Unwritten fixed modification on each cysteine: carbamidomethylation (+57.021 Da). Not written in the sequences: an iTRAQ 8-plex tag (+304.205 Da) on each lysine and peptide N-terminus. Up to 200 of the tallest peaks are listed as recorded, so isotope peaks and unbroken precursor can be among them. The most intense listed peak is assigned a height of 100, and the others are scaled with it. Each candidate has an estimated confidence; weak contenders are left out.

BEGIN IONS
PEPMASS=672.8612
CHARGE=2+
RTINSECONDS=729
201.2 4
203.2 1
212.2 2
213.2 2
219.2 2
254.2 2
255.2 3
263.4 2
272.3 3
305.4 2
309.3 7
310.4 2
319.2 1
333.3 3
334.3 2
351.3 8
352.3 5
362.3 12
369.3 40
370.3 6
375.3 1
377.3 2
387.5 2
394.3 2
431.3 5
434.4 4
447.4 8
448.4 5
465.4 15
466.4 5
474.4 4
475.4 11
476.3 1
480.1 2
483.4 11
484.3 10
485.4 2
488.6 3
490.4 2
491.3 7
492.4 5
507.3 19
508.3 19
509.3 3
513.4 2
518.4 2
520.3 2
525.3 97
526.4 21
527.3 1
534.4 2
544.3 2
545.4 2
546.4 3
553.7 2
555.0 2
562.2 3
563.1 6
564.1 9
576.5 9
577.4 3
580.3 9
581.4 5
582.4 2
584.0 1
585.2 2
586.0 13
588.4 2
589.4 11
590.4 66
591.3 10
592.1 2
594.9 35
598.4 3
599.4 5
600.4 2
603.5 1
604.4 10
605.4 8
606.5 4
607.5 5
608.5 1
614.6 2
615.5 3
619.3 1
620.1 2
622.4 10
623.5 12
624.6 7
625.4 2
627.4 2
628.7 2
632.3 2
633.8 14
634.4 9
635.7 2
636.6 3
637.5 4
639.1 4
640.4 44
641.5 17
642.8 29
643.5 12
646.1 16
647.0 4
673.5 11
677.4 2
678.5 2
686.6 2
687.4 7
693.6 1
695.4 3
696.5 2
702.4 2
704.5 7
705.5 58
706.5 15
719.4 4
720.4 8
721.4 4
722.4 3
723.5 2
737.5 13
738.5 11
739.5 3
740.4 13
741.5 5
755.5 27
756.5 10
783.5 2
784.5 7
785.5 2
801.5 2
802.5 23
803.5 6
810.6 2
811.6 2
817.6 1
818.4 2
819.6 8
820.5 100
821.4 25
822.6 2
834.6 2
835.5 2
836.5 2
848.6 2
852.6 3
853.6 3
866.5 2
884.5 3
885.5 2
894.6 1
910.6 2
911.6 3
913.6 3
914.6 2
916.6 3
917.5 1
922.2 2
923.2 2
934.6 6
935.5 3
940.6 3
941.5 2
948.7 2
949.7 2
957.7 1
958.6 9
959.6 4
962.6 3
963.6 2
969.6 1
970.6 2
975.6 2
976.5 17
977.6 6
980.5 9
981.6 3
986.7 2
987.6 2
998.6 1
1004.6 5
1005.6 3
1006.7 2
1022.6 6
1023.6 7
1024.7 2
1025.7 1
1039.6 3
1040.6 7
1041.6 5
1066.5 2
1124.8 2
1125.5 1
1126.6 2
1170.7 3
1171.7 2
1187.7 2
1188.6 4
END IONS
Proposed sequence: GLDDDRPPR
P(correct): 99%
Modified residues: only the fixed ones | Elemental formula: C49[13C]7H93N18[15N]O19 | Calculated mass: 1343.7100 Da | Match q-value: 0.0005 | Protein: Eukaryotic translation initiation factor 3 subunit A (Eif3a, Q1JU68) | Protein positions: 1021-1029 | Measured neutral mass: 1343.708 Da | Stretches of unproven order: none
Labelled peaks: y2-NH3 at 255.2, y2 at 272.3, y3-H2O at 351.3, b1 at 362.3, y3 at 369.3, y3 M+1 at 370.3, a2 at 447.4, b2 at 475.4, b2 M+1 at 476.3, y4-H2O at 507.3, y4-NH3 at 508.3, y4-NH3 M+1 at 509.3, y4 at 525.3, y4 M+1 at 526.4, b8++ at 586.0, b3 at 590.4, b3 M+1 at 591.3, y5-H2O at 622.4, y5 at 640.4, y5 M+1 at 641.5, b4-H2O at 687.4, b4 at 705.5, b4 M+1 at 706.5, y6-H2O at 737.5, y6 at 755.5, y6 M+1 at 756.5, b5-H2O at 802.5, b5-H2O M+1 at 803.5, b5 at 820.5, b5 M+1 at 821.4, b6-H2O at 958.6, b6 at 976.5, b6 M+1 at 977.6, b8 at 1170.7, b8 M+1 at 1171.7

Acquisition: The sample was obtained from Rattus rattus. Enzyme used for proteolysis: trypsin. The spectra come from LTQ Orbitrap Velos, and fragmentation was by CID. Fragment masses are of low resolution, good to about 0.5 m/z.